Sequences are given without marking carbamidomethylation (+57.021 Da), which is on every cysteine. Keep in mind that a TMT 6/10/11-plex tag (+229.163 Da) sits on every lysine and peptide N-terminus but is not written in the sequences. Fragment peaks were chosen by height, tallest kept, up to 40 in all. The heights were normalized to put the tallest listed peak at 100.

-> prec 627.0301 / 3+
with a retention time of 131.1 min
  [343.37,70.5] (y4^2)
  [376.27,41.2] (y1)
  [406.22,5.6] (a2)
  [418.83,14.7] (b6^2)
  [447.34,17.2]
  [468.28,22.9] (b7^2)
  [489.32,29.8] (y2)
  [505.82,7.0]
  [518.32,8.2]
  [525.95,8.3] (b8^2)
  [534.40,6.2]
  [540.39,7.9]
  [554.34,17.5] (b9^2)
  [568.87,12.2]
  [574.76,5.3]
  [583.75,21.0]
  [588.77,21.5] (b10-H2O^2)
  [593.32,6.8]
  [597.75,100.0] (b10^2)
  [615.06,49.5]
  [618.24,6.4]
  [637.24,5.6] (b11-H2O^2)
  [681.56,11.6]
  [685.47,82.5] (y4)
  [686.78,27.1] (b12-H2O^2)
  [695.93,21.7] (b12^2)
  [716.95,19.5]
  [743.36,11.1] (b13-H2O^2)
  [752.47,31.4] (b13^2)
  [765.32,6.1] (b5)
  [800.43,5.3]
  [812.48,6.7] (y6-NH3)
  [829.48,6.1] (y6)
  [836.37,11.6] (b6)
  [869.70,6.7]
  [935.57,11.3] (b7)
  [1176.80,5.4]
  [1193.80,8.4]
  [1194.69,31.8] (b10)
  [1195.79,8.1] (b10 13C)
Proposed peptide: GFISMAVDGSPVLK (prob. 99%)
Cleavages seen: 8 of 13
From protein: Uncharacterized protein (PAPYR_10625, A0ABQ8UBA2)
Protein positions: 822-835
Taxon: Paratrimastix pyriformis
Measured neutral mass: 1878.068 Da

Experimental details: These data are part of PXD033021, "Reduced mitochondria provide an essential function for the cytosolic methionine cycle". The material is from Paratrimastix pyriformis. Conditions of this sample: material: cells; tmt channels: differential centrifugation subcellular fractions (LOPIT). The protein sample was treated with trypsin for digestion. Tandem mass spectra were obtained on Orbitrap Fusion by means of CID fragmentation. Low-resolution MS/MS; allow 0.5 m/z on fragment masses.